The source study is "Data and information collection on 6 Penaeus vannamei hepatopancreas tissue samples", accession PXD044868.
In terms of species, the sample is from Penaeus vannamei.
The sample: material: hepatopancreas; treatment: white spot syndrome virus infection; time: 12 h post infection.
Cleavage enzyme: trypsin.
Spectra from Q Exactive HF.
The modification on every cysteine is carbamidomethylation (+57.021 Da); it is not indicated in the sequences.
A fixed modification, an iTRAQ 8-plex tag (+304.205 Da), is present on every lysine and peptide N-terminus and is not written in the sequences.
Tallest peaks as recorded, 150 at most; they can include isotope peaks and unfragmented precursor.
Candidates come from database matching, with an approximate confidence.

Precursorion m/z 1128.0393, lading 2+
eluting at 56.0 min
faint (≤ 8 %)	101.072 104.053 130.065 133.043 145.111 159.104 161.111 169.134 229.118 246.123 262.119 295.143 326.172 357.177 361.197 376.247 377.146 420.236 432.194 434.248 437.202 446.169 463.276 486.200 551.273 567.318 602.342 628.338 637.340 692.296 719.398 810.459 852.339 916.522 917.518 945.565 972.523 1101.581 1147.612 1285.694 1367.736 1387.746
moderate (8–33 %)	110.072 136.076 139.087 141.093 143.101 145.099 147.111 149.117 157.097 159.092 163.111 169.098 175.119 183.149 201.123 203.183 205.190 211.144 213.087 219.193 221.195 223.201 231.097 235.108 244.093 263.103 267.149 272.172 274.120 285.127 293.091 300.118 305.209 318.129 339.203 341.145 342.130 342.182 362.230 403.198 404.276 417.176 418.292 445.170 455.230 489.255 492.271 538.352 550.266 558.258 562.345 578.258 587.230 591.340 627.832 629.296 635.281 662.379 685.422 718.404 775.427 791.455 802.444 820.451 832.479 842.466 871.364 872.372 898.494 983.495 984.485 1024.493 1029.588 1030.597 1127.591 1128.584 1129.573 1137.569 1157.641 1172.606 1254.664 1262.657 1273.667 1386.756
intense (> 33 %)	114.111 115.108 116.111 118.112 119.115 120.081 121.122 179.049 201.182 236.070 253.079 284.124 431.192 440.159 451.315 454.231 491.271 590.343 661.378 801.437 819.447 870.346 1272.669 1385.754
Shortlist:
1) GEVAGTPIQDLPADFFGGC - 90%
Formula: C93[13C]7H151N24[15N]O32S
Theoretical neutral mass: 2254.0883 Da
Explained intensity: 54%
Bond coverage: 15 of 18
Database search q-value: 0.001
Protein's organism: Penaeus vannamei
Measured neutral mass: 2254.064 Da
Fragment annotation:
b6 819.45
internal-PAD 284.12
reporter 118.11
y8 870.35
reporter 121.12
reporter 119.12
reporter 116.11
y1 179.05
b3 590.34
b10 1272.67
b2 491.27
reporter 114.11
b4 661.38
internal-PIQD 454.23
reporter 115.11
b6-18 801.44
internal-PADF 431.19
y4 440.16
b11 1385.75
y2 236.07
b8 1029.59
y3 293.09
b10 isotope 1273.67
b5 718.40
b6 isotope 820.45
b11 isotope 1386.76
internal-PADFF 578.26
whole tag 305.21
b8 isotope 1030.60
a6 791.46
b1 362.23
b6-18 isotope 802.44
a3 562.35
internal-PIQ 339.20
y5 587.23
internal-PAD isotope 285.13
b4 isotope 662.38
b9 1157.64
b7-18 898.49
internal-PADFFG 635.28
b10-18 1254.66
b2 isotope 492.27
internal-FGG 262.12
internal-IQD 357.18
internal-PADF isotope 432.19
a2 463.28
y8-18 852.34
C(cam) immonium 133.04
b11-18 1367.74
internal-DLP 326.17
Q immonium 101.07